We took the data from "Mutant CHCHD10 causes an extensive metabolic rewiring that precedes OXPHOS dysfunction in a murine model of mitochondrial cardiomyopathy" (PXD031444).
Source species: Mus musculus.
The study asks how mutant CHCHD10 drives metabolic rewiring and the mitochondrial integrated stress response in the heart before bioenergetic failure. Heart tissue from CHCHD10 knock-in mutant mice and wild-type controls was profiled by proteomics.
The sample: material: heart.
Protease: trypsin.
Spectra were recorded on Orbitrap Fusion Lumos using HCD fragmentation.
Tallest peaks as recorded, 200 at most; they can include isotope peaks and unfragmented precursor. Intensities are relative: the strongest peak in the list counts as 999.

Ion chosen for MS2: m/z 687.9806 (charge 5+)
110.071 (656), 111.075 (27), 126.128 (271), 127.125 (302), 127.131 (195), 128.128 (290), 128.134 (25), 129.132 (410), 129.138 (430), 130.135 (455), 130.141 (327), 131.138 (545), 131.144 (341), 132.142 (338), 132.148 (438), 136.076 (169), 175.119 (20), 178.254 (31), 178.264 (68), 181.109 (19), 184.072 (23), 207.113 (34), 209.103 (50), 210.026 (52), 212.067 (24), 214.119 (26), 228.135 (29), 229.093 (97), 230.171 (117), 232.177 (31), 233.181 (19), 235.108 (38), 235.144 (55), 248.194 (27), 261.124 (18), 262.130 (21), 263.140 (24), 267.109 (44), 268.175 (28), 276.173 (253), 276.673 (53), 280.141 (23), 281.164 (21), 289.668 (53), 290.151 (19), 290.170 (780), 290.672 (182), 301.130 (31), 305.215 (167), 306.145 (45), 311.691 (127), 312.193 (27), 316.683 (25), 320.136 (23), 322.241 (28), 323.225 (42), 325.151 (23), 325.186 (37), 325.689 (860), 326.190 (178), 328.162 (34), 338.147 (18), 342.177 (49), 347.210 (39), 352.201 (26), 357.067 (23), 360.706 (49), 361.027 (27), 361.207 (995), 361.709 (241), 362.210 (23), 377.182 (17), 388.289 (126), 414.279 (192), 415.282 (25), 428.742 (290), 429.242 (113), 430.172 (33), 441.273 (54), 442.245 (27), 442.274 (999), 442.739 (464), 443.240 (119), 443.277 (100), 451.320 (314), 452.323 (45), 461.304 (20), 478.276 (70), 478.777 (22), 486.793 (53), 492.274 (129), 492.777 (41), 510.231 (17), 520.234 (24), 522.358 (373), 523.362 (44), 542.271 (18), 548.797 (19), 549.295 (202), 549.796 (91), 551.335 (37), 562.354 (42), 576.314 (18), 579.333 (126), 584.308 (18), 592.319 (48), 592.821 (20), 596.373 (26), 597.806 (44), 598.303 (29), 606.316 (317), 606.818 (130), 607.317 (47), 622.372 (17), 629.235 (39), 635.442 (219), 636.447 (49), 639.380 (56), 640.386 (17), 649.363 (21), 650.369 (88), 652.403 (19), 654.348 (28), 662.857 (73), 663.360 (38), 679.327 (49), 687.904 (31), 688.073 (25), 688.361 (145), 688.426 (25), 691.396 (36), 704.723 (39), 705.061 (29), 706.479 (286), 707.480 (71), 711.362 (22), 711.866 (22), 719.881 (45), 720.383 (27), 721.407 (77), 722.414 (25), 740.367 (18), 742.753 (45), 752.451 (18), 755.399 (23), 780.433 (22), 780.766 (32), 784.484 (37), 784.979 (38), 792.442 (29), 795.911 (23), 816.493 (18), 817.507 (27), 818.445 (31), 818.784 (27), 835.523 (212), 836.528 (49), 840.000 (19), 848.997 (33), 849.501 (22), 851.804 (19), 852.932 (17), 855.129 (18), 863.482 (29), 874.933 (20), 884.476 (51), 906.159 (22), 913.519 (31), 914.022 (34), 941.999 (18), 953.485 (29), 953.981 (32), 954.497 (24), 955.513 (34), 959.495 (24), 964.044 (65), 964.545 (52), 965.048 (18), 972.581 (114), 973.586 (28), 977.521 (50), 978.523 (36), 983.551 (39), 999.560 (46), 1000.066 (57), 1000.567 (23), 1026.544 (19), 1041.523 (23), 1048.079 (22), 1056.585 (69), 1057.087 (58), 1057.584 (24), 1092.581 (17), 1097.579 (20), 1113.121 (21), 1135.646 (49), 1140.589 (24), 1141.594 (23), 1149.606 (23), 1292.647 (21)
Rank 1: (tmtpro)-HHAAYVNNLNATEEK(tmtpro)YHEALAK(tmtpro) - almost certain, 99%
Formula: C135[13C]21H242N36[15N]6O44
Monoisotopic mass: 3434.8517 Da
Protein match: Superoxide dismutase [Mn], mitochondrial (Sod2, P09671)
Measured neutral mass: 3434.867 Da
Explained peaks: {"442.274": "b1", "361.207": "b4^2", "325.689": "b3^2", "290.170": "b2^2", "110.071": "imm H", "131.138": "tag reporter", "442.739": "b5^2", "130.135": "tag reporter", "132.148": "tag reporter", "129.138": "tag reporter", "129.132": "tag reporter", "522.358": "y2", "131.144": "tag reporter", "132.142": "tag reporter", "130.141": "tag reporter", "606.316": "b8^2", "451.320": "y1", "127.125": "tag reporter", "128.128": "tag reporter", "706.479": "y4", "126.128": "tag reporter", "361.709": "b4^2+i", "635.442": "y3", "835.523": "y5", "549.295": "b7^2", "127.131": "tag reporter", "414.279": "a1", "290.672": "b2^2+i", "326.190": "b3^2+i", "136.076": "imm Y", "305.215": "tag ion", "606.818": "b8^2+i", "492.274": "b6^2", "579.333": "b2", "443.240": "b5^2+i", "972.581": "y6", "443.277": "b1+i", "229.093": "internal NN", "549.796": "b7^2+i", "650.369": "b3", "721.407": "b4", "662.857": "b9^2", "707.480": "y4+i", "478.276": "y6-NH3^2", "1056.585": "y13^2", "964.044": "y11^2", "1057.087": "y13^2+i", "1000.066": "y12^2+i", "235.144": "internal YV-CO", "486.793": "y6^2", "964.545": "y11^2+i", "884.476": "b5", "209.103": "internal HA", "836.528": "y5+i", "1135.646": "y7", "636.447": "y3+i", "342.177": "internal NNL", "607.317": "b8^2+2i", "999.560": "y12^2", "306.145": "internal AAY", "719.881": "b10^2", "452.323": "y1+i", "267.109": "internal HE", "597.806": "b8-NH3^2", "523.362": "y2+i", "562.354": "internal EK(tmtpro)", "492.777": "b6^2+i", "704.723": "y13^3", "784.979": "y8^2+i", "235.108": "internal AY", "663.360": "b9^2+i", "551.335": "a2", "784.484": "y8^2", "691.396": "internal EEK(tmtpro)", "207.113": "internal AY-CO", "914.022": "y10^2+i", "328.162": "internal VNN", "430.172": "internal YHE", "848.997": "y9^2", "780.766": "y15^3+i", "818.445": "y16^3", "301.130": "internal YH", "913.519": "y10^2", "705.061": "y13^3+i", "598.303": "b8-NH3^2+i", "792.442": "internal TEEK(tmtpro)", "228.135": "internal NL", "654.348": "b9-NH3^2", "973.586": "y6+i", "818.784": "y16^3+i", "720.383": "b10^2+i", "817.507": "y5-H2O", "442.245": "b9^3", "111.075": "imm H+i", "596.373": "internal K(tmtpro)Y", "352.201": "b4-H2O^2", "214.119": "internal VN", "128.134": "tag reporter", "316.683": "b3-H2O^2", "722.414": "b4+i", "415.282": "a1+i", "263.140": "internal YV", "1057.584": "y13^2+2i", "1000.567": "y12^2+2i", "362.210": "b4^2+2i", "280.141": "internal HAA", "320.136": "internal HEA-H2O", "755.399": "b11^2", "711.866": "b10-NH3^2+i", "849.501": "y9^2+i", "780.433": "y15^3", "478.777": "y6-NH3^2+i", "711.362": "b10-NH3^2", "1048.079": "y13-NH3^2", "1113.121": "y14^2", "281.164": "b2-H2O^2", "1097.579": "b7", "181.109": "internal HA-CO", "840.000": "y9-H2O^2", "338.147": "internal HEA", "965.048": "y11^2+2i", "377.182": "internal YVN", "622.372": "a3"}